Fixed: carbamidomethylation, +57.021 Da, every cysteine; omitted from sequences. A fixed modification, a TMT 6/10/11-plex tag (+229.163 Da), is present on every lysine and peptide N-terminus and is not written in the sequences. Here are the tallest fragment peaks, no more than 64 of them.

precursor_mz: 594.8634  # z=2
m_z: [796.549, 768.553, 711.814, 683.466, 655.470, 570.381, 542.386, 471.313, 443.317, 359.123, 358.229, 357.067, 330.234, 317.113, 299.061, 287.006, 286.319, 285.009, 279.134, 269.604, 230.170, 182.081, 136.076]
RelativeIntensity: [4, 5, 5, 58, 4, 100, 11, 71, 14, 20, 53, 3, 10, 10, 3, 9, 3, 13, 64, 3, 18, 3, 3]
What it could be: {"QLVLLNPY": "99%"}
Modifications: only the fixed ones
Chemical formula: C54[13C]4H94N11[15N]O14
Calculated monoisotopic mass: 1187.7117 Da
Precursor mass error: +0.5 ppm
Measured neutral mass: 1187.712 Da
Cleavage: one end was not made by the enzyme
Order taken from the database: none
Annotation:
570.381 → b3+
471.313 → b2+
279.134 → y2+
683.466 → b4+
358.229 → b1+
230.170 → intact tag
443.317 → a2+
542.386 → a3+
330.234 → a1+
768.553 → a5+
655.470 → a4+
796.549 → b5+
182.081 → y1+
136.076 → imm(Y)

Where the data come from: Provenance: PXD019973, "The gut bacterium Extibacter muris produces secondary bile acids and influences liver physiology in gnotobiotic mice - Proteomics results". Source organism: Mus musculus. Recorded for this sample: material: liver. Digestion protease: trypsin. Instrument used: Q Exactive HF.